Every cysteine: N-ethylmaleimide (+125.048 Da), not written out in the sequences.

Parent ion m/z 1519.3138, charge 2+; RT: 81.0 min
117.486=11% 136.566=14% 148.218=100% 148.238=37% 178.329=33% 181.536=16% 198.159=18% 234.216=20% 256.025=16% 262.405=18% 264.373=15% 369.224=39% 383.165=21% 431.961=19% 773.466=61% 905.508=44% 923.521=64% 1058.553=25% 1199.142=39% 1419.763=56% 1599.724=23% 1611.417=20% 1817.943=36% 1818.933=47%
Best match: SLPLGSSPALPSLPTSPQSTSSTAPPPLPPR 0.60
Precursor neutral mass: 3036.613 Da
Identified fragments: 369.224 y3, 773.466 y7, 905.508 b10-H2O, 923.521 b10, 1817.943 b19, 1818.933 b19 isotope

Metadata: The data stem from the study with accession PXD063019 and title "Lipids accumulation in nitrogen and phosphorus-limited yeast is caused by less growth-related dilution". The study covers Yarrowia lipolytica and Rhodotorula toruloides. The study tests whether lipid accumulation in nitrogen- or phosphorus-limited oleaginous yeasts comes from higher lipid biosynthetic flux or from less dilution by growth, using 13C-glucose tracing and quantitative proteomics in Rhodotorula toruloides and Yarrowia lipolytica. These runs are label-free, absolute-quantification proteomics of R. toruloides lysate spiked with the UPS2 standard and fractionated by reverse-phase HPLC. The sample: strain: IFO0880; material: cells; method: label-free data-dependent acquisition, Orbitrap Fusion Lumos. Digestion was done with trypsin. Peptides were fragmented with HCD.